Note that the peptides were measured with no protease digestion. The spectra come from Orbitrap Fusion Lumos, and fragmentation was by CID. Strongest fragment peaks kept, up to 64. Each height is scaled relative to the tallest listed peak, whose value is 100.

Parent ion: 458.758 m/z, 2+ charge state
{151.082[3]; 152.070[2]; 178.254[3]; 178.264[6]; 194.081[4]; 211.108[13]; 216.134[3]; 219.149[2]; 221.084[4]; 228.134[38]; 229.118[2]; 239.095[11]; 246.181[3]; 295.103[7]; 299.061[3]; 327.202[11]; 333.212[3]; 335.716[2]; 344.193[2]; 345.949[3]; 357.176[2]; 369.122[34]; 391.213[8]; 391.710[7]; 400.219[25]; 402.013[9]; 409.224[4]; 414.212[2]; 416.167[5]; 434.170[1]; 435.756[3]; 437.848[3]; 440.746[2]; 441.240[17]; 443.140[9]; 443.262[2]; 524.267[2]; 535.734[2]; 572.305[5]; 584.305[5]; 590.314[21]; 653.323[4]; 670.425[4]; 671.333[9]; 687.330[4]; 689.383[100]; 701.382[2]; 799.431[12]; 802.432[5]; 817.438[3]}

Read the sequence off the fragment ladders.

In neutral form, the 2+ precursor at m/z 458.758 has a mass of 915.501 Da.

y series | from C-terminus | start H2O + H+ (19.018):
y2 246.181: +227.163 = tentatively K + V, order unknown
y3 333.212: +87.031 = S
y5 590.314: +257.102 = tentatively A + W, or E + Q, order unknown
y6 689.383: +99.069 = V
y7 817.438: +128.055 = Q
Subtracting the last y ion from MH+: 99.07 = V

b series | from N-terminus | start H+ (1.007):
b2 228.134: +227.127 = tentatively A + R, or L/I + N, or Q + V, order unknown
b3 327.202: +99.068 = V
b5 584.305: +257.103 = tentatively A + W, or E + Q, order unknown
b6 671.333: +87.028 = S
b7 799.431: +128.098 = K
Delta mass, final b ion to full peptide (MH+ minus water): 99.07 = V

These steps get as far as VQV(257.103 Da)SKV, leaving the gaps open.

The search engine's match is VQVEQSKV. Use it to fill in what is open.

EQ accounts for the 257.103 gap (calc. 257.101).
Its calculated mass is 915.503 Da, and the precursor gives 915.501.

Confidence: 99%
Ions assigned:
y6	689.38
b2	228.13
b7^2	400.22
y5	590.31
b2-NH3	211.11
b7	799.43
b3	327.20
b6	671.33
b7-H2O^2	391.21
b7-NH3^2	391.71
b5	584.31
y5-H2O	572.31
y7^2	409.22
b6-H2O	653.32
y7	817.44
y3	333.21
int. SK	216.13
y2	246.18
int. VE	229.12
int. QSK	344.19
int. QVE	357.18
y4-H2O	443.26